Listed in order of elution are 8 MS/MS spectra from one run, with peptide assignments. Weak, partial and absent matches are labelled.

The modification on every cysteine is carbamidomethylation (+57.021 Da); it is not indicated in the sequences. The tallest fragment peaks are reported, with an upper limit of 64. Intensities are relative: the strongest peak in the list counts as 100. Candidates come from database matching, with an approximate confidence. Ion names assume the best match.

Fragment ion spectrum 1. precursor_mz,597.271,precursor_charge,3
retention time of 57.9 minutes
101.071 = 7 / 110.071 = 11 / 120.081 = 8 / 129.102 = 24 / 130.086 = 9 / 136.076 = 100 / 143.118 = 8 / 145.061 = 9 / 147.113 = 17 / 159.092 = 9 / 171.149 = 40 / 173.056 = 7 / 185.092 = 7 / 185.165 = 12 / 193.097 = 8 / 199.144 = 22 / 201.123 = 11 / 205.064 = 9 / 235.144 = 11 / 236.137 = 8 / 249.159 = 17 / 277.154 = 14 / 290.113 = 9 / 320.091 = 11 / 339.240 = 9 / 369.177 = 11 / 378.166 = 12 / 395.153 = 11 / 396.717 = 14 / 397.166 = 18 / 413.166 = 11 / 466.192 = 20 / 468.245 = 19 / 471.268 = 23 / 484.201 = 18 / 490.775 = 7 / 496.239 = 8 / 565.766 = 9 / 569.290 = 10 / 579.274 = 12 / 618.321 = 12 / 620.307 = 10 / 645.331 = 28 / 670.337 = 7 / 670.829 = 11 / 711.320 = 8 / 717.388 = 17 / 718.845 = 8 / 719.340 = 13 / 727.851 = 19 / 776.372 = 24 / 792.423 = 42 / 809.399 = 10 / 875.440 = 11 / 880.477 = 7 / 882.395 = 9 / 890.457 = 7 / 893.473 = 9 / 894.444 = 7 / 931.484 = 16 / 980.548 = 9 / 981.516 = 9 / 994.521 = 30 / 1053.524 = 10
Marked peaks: 147.113 (y1); 890.457 (y8); 1053.524 (y9); 620.307 (y10^2+); 670.829 (y11^2+); 727.851 (y12^2+); 173.056 (b2); 129.102 (y1-H2O); 130.086 (y1-NH3); 718.845 (y12-H2O^2+); 719.340 (y12-NH3^2+); 145.061 (a2); 136.076 (immonium Y); 159.092 (immonium W)
Suggested sequence: DGYNTWYDKN[Deamidated]GNLTK (moderate); else DGYNTWYDKNGN[Deamidated]LTK (very weak)
Localization is not certain.
Measured neutral mass: 1788.791 Da

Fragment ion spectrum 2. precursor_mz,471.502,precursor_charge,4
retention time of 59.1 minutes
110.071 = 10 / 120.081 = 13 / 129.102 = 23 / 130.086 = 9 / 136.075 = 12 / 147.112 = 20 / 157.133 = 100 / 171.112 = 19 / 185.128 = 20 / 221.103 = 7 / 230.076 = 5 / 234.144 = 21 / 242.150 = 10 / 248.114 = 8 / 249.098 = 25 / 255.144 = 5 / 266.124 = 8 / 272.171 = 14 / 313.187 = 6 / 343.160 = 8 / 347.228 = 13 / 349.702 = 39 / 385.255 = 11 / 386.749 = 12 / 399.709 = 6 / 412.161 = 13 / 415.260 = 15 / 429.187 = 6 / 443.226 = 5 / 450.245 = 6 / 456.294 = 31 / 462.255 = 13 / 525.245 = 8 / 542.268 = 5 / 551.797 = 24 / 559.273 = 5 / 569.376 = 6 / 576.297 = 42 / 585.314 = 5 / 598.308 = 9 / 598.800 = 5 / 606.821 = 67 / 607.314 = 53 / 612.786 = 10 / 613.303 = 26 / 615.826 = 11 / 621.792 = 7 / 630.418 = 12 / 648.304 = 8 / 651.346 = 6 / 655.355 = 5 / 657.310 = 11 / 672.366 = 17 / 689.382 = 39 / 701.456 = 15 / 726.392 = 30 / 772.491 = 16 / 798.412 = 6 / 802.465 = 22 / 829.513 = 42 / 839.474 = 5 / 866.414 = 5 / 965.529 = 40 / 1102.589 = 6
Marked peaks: 272.171 (y2); 385.255 (y3); 456.294 (y4); 569.376 (y5); 450.245 (y9^2+); 621.792 (b11^2+); 657.310 (b12^2+); 255.144 (y2-NH3); 612.786 (b11-H2O^2+); 648.304 (b12-H2O^2+); 110.071 (immonium H)
Suggested sequence: KTELCHTLN[Deamidated]GSALALPR as its M+1 isotope (moderate)
Measured neutral mass: 1881.979 Da (M+1 peak)

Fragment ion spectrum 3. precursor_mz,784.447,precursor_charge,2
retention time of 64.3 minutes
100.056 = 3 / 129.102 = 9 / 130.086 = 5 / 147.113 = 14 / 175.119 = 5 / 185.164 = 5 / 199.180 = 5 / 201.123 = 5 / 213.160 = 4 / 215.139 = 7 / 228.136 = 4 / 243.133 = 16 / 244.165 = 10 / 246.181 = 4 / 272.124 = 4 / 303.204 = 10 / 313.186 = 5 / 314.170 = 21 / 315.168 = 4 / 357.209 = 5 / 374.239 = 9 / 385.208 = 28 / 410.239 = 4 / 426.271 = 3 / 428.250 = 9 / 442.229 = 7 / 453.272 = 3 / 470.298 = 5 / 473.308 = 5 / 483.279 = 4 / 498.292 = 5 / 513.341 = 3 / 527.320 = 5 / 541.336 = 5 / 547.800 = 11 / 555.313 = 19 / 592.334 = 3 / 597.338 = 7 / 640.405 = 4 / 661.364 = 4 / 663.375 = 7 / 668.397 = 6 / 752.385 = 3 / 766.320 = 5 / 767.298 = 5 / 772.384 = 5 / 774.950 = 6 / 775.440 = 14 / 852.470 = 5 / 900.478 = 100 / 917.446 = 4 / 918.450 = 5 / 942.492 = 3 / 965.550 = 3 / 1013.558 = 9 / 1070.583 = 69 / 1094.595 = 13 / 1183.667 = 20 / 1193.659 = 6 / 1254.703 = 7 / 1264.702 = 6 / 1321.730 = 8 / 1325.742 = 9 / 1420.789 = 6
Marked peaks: 147.113 (y1); 246.181 (y2); 303.204 (y3); 374.239 (y4); 473.308 (y5); 852.470 (b8); 965.550 (b9); 483.279 (b9^2+); 1094.595 (b10); 547.800 (b10^2+); 1193.659 (b11); 597.338 (b11^2+); 1264.702 (b12); 1321.730 (b13); 661.364 (b13^2+); 1420.789 (b14); 129.102 (y1-H2O); 130.086 (y1-NH3); 357.209 (y4-NH3); 774.950 (p-H2O^2+); 775.440 (p-NH3^2+); 228.136 (internal VAG); 315.168 (internal NIS)
Suggested sequence: RPNISGLNLEVAGVK as its M+1 isotope (very strong)
Elemental formula: C68H119N21O21
Calculated monoisotopic mass: 1565.8889 Da
Cleavages seen: 7 of 14
Measured neutral mass: 1566.879 Da (M+1 peak)
Order taken from the database: R1-N8

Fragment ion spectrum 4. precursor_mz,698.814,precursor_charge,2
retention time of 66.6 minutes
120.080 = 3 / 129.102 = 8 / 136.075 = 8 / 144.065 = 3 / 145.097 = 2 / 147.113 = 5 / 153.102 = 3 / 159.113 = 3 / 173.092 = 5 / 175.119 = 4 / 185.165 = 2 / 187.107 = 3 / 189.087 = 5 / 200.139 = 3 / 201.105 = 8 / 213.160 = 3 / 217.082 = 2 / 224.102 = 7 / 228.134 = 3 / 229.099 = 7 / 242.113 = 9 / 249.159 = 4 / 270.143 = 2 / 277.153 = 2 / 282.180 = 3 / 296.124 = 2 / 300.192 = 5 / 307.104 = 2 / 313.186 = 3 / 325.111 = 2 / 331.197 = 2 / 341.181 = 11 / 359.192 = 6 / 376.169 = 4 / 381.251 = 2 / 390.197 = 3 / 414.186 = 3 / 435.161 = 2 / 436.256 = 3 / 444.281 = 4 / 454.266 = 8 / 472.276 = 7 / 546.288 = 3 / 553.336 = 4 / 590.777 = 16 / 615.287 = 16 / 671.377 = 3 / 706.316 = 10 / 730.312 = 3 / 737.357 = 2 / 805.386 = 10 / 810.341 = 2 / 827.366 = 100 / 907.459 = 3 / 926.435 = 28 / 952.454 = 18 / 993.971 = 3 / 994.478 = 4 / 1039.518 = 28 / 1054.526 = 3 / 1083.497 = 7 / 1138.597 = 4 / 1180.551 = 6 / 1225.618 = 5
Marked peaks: 147.113 (y1); 390.197 (y3); 546.288 (y5); 706.316 (y6); 805.386 (y7); 952.454 (y8); 1083.497 (y9); 1180.551 (y10); 590.777 (y10^2+); 217.082 (b2); 129.102 (y1-H2O); 296.124 (b3-H2O); 189.087 (a2); 376.169 (internal PMF); 120.080 (immonium F)
Suggested sequence: DTPMFVCGVNEK (very strong)
Elemental formula: C59H93N15O20S2
Calculated monoisotopic mass: 1395.6163 Da
Cleavages seen: 8 of 11
Measured neutral mass: 1395.613 Da
Cleavage: one end was not made by the enzyme
Order taken from the database: D1-T2, G8-V9, N10-E11

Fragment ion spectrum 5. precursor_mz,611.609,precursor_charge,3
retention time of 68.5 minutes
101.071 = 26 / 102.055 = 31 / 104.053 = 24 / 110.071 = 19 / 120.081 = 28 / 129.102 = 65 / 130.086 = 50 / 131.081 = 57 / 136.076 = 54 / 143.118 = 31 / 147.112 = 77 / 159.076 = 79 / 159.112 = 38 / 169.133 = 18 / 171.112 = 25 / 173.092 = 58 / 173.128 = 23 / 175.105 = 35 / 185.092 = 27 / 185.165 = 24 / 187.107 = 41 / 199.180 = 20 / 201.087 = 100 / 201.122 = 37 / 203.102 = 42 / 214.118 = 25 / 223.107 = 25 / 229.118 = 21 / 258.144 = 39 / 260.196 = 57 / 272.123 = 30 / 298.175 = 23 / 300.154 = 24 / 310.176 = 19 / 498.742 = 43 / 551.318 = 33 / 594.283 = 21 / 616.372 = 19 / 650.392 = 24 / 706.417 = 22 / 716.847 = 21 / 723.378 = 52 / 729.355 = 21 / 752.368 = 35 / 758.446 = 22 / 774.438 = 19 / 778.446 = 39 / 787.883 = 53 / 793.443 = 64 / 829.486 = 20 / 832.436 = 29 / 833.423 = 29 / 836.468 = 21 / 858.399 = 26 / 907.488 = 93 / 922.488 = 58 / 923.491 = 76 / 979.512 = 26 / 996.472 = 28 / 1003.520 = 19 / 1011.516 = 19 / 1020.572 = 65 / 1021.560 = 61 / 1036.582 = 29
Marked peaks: 147.112 (y1); 310.176 (y2); 729.355 (y5); 858.399 (y6); 272.123 (b3); 129.102 (y1-H2O); 130.086 (y1-NH3); 101.071 (immonium Q); 102.055 (immonium E); 104.053 (immonium M); 136.076 (immonium Y)
Suggested sequence: GDVVTDMANAEQYQYK as its M+1 isotope (moderate)
Measured neutral mass: 1831.805 Da (M+1 peak)

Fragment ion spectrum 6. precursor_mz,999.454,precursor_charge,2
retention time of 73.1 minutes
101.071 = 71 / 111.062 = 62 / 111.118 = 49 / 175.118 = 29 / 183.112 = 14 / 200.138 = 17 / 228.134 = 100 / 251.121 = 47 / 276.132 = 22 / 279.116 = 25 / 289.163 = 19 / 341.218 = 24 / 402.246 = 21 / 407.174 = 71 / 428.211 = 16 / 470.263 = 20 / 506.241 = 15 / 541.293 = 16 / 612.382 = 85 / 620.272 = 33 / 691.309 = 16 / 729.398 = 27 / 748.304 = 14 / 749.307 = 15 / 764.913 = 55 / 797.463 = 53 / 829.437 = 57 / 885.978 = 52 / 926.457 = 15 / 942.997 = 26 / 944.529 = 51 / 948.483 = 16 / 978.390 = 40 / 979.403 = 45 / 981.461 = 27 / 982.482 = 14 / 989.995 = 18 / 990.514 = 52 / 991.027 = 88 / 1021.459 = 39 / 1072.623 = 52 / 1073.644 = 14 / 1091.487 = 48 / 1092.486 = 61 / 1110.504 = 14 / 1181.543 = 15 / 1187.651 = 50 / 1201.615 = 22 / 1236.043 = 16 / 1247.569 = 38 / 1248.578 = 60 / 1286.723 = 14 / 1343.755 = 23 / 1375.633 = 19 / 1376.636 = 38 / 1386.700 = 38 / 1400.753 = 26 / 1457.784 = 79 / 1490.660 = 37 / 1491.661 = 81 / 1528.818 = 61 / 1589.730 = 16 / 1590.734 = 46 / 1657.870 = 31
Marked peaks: 748.304 (y6); 978.390 (y8); 1091.487 (y9); 1247.569 (y11); 1375.633 (y12); 1490.660 (y13); 1589.730 (y14); 279.116 (b2); 407.174 (b3); 506.241 (b4); 1248.578 (b11); 1386.700 (b12-H2O); 251.121 (a2); 101.071 (immonium Q); 749.307 (y6 M+1); 1092.486 (y9 M+1); 1376.636 (y12 M+1); 1491.661 (y13 M+1); 1590.734 (y14 M+1)
Suggested sequence: MFQVDQGVITEREEDEA as its M+2 isotope (very strong)
Elemental formula: C83H130N22O33S
Calculated monoisotopic mass: 1994.8891 Da
Cleavages seen: 8 of 16
Measured neutral mass: 1996.893 Da (M+2 peak)
Order taken from the database: M1-F2, G7-V8, T10-E11, R12-A17

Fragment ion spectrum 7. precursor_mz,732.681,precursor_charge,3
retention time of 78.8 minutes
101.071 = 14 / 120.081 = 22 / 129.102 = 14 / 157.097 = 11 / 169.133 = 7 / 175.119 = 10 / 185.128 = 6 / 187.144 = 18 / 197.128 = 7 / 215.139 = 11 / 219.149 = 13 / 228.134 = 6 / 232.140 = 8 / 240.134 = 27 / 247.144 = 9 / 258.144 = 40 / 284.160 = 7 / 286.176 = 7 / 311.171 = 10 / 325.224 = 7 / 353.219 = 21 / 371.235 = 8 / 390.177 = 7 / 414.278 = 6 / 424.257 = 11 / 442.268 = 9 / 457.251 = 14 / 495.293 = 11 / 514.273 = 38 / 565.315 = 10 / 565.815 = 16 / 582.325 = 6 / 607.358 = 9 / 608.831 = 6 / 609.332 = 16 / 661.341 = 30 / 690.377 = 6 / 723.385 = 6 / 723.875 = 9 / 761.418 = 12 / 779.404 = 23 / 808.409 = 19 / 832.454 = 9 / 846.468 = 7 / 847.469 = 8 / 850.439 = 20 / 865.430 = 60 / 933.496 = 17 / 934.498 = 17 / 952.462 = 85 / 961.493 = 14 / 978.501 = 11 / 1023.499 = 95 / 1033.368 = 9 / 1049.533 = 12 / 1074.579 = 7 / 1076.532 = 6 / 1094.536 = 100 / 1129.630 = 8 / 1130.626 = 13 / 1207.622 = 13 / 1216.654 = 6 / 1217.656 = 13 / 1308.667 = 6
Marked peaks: 175.119 (y1); 607.358 (y5); 779.404 (y7); 850.439 (y8); 978.501 (y9); 1049.533 (y10); 228.134 (b2); 101.071 (immonium Q)
Suggested sequence: LNEQMCQEIAQAGDGIYVR as its M+1 isotope (strong)
Elemental formula: C91H147N27O32S2
Calculated monoisotopic mass: 2194.0147 Da
Cleavages seen: 7 of 18
Measured neutral mass: 2195.021 Da (M+1 peak)
Order taken from the database: L1-N2, E3-I9, G13-D14, G15-V18

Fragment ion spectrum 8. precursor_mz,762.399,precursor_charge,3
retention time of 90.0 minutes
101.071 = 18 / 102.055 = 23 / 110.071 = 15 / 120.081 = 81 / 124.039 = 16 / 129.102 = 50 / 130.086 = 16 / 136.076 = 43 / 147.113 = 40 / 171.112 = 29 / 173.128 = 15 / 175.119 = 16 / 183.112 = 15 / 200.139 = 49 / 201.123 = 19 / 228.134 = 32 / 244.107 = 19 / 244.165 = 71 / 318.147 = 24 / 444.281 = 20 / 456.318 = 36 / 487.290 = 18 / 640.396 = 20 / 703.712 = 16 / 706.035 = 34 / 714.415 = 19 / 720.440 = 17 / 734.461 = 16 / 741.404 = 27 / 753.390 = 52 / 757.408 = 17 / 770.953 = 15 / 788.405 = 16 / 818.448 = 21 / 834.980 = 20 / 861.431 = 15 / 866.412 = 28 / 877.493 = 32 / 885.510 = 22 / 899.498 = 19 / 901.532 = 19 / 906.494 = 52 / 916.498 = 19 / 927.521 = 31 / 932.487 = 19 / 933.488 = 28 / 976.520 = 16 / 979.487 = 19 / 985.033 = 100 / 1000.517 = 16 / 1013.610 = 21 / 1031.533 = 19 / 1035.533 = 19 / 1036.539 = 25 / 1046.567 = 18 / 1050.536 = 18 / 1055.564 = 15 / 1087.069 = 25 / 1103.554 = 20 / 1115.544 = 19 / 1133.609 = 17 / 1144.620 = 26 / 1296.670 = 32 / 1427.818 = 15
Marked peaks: 147.113 (y1); 1144.620 (y11); 753.390 (y14^2+); 1035.533 (y19^2+); 129.102 (y1-H2O); 130.086 (y1-NH3); 927.521 (y9-NH3); 101.071 (immonium Q); 102.055 (immonium E); 120.081 (immonium F); 136.076 (immonium Y)
Suggested sequence: LTSSYQVDFVAEVGQPLGVFK as its M+1 isotope (very weak); else AIRNLGCFPDNNVM[Oxidation]LRHLK as its M+1 isotope (very weak)
Another sequence also explains some of the peaks.
Measured neutral mass: 2284.175 Da (M+1 peak)

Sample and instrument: Pellets and lyophilized supernatants were lysed in SDS/TEAB, reduced with DTT, alkylated with IAA and trypsin-digested on S-Trap columns. 1D nanoLC-MS/MS ran on a 75 cm C18 column with a 140 min gradient on an Orbitrap Exploris 480, top-15 DDA. Digestion protease: trypsin. Acquired on Orbitrap Exploris 480 with HCD.